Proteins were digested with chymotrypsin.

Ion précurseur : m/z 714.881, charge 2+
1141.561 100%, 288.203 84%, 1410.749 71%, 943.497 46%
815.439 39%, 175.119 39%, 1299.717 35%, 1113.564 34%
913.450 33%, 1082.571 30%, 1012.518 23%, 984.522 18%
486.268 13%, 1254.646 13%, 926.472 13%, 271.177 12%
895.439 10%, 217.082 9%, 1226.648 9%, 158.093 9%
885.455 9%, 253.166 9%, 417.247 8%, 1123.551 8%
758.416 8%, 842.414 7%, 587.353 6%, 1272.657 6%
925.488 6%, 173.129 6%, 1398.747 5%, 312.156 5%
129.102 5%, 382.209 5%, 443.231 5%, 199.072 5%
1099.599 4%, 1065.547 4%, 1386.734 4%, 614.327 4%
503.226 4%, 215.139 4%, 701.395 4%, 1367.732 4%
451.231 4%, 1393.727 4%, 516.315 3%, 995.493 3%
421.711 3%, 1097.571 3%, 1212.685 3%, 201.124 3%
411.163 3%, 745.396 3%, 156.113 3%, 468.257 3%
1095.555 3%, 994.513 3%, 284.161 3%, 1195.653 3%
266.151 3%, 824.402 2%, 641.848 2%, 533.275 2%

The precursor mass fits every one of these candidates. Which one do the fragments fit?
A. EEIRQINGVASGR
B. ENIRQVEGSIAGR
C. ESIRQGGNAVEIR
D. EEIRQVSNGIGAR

C, namely ESIRQGGNAVEIR.

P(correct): 99%
Peak assignments: b11 = 1141.561 | y2 = 288.203 | y9 = 943.497 | y8 = 815.439 | y1 = 175.119 | y12 = 1299.717 | a11 = 1113.564 | b9 = 913.450 | y10-NH3 = 1082.571 | b10 = 1012.518 | a10 = 984.522 | b4 = 486.268 | b12 = 1254.646 | y9-NH3 = 926.472 | y2-NH3 = 271.177 | b9-H2O = 895.439 | b2 = 217.082 | a12 = 1226.648 | y1-NH3 = 158.093 | a9 = 885.455 | y3 = 417.247 | b11-H2O = 1123.551 | y7 = 758.416 | b8 = 842.414 | y5 = 587.353 | y9-H2O = 925.488 | SI-CO internal = 173.129 | b3-H2O = 312.156 | b2-H2O = 199.072 | y10 = 1099.599 | b5 = 614.327 | y6 = 701.395 | y4 = 516.315 | b10-NH3 = 995.493 | b8++ = 421.711 | y11 = 1212.685 | SI internal = 201.124 | b4-H2O = 468.257 | b10-H2O = 994.513 | y11-NH3 = 1195.653 | b8-H2O = 824.402 | y12-NH3++ = 641.848